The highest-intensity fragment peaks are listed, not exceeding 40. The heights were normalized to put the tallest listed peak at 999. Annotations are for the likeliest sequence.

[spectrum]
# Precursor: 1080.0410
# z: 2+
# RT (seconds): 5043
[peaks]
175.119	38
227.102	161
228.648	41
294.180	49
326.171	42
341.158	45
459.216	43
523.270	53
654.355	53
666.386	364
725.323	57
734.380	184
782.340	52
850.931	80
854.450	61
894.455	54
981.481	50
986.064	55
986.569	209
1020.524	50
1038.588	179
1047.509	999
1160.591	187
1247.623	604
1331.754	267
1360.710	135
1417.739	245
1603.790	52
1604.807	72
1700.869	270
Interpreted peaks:
175.12  y1 +R
734.38  y6
1047.51  y9 +PSE
1160.59  y10 +L
1247.62  y11 +S
1360.71  y12 +I
1417.74  y13 +G
1603.79  y14 +W
1700.87  y15 +P
850.93  y15++
459.22  b5
725.32  b7-NH3
782.34  b8-NH3
894.46  b9-H2O
981.48  b10-H2O
227.10  int. EP
341.16  int. PWG
654.36  int. PWGISL
1604.81  y14 iso1
Best hit: VSASNPWGISLPSEPSEFVR (probable)
Molecular formula: C97H147N25O31
Calculated monoisotopic mass: 2158.0695 Da
Precursor mass error: -0.9 ppm
Intensity explained: 71%
Precursor neutral mass: 2158.067 Da

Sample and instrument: The study covers Homo sapiens and Mus musculus. The study maps the composition of the excitatory synapse by proteomics of postsynaptic density (PSD) preparations from human iPSC-derived induced neurons and third-trimester fetal human cortex. It also maps the interactors of the neurodevelopmental disorder proteins CUL3 and DDX3X by immunoprecipitation from adult mouse cortex, with IgG as control. Recorded for this sample: strain: hiPSC-derived induced neurons; material: induced neurons; time: 3 weeks; extract: postsynaptic density fraction. Enzyme used for proteolysis: trypsin. The spectra come from Q Exactive, and fragmentation was by HCD.